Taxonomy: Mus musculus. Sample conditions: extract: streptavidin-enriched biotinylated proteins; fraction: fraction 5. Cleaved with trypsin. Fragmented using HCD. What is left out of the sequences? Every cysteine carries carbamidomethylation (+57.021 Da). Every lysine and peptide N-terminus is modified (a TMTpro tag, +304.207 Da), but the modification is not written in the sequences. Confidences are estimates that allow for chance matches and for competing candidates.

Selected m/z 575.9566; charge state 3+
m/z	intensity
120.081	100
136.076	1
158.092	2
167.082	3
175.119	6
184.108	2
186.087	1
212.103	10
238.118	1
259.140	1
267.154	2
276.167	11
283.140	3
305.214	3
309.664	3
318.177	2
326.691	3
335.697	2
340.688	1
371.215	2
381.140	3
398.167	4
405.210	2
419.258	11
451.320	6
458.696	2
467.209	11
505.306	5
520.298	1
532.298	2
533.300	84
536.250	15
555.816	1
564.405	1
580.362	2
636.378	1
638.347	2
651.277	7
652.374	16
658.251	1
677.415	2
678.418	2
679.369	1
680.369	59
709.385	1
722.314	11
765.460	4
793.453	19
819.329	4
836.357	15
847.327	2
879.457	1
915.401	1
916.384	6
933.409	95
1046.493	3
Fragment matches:
175.12: y(1)
276.17: y(2)
405.21: y(3)
536.25: y(4)
651.28: y(5)
722.31: y(6)
836.36: y(7)
933.41: y(8)
467.21: y(8) 2+
1046.49: y(9)
419.26: b(1)
533.30: b(2)
680.37: b(3)
793.45: b(4)
158.09: y(1)-NH3
259.14: y(2)-NH3
819.33: y(7)-NH3
915.40: y(8)-H2O
916.38: y(8)-NH3
458.70: y(8)-NH3 2+
505.31: a(2)
652.37: a(3)
765.46: a(4)
184.11: internal PN-CO
186.09: internal NA
212.10: internal PN
283.14: internal PNA
398.17: internal PNAD
658.25: internal PNADME
120.08: Imm-F
305.21: whole tag
Best candidate: NNFLPNADMETR (0.99)
Theoretical neutral mass: 1724.8477 Da; Error: +0.2 ppm; Share of listed intensity explained: 91%; Cleavages seen: 11 of 11; Source protein: Ubiquitin carboxyl-terminal hydrolase 9X (Usp9x, P70398); Taxon: Mus musculus; Observed mass: 1724.848 Da; Residues the ladder does not order: none